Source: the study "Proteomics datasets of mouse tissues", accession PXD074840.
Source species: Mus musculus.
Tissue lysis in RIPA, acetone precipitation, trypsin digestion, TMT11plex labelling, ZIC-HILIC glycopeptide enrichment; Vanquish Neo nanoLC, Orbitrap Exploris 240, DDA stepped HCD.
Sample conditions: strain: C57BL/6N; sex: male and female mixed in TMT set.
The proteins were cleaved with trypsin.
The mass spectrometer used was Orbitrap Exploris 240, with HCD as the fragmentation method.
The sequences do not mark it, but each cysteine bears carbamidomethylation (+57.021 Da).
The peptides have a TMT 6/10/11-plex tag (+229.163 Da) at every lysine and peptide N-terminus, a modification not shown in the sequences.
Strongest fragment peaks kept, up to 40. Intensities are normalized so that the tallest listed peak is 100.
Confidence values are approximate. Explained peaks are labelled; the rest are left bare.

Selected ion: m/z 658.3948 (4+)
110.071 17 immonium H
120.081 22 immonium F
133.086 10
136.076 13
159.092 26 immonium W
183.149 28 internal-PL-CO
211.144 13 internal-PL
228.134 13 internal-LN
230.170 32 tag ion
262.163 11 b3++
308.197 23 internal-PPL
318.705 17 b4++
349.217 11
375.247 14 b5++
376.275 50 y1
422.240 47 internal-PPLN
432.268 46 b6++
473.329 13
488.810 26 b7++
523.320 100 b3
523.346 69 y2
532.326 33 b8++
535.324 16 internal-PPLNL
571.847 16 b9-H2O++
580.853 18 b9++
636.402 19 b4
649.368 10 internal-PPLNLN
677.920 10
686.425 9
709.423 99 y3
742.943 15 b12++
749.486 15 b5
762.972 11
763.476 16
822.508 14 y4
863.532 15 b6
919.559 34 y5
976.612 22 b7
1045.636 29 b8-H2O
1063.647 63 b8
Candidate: VGHILNLSPPLNLNPLWFK, confident
Modifications: only the fixed ones
Monoisotopic mass: 2629.5514 Da
Error: -0.5 ppm
Matched intensity: 91%
Measured neutral mass: 2629.550 Da